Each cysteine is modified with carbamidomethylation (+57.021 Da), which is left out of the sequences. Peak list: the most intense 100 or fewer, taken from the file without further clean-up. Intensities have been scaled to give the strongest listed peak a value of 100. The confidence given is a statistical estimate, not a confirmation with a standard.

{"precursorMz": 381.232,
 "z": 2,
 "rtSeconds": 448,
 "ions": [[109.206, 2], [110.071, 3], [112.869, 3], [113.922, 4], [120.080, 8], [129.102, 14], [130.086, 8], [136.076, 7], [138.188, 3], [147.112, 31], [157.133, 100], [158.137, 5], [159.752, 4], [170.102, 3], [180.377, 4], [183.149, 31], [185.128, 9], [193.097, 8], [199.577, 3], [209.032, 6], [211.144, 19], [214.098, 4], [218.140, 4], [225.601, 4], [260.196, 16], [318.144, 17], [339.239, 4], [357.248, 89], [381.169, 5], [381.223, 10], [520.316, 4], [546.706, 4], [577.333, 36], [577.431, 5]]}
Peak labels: y1-H2O = 129.10 | y1-NH3 = 130.09 | imm Y = 136.08 | y1 = 147.11 | a2 = 157.13 | a2 iso1 = 158.14 | internal PL-CO = 183.15 | b2 = 185.13 | internal PL = 211.14 | y2 = 260.20 | internal GYP = 318.14 | y3-H2O = 339.24 | y3 = 357.25 | y4 = 520.32 | y5 = 577.33
Interpretation: AIGYPLK [high, 98%]
Modifications: none
Molecular formula: C37H60N8O9
Calculated mass: 760.4483 Da
Intensity explained: 82%
Bond coverage: 5 of 6
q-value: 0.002
Precursor neutral mass: 760.449 Da
Residues whose order the peaks leave open: A1-I2

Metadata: Proteins were digested with trypsin. Instrument: Orbitrap Fusion Lumos.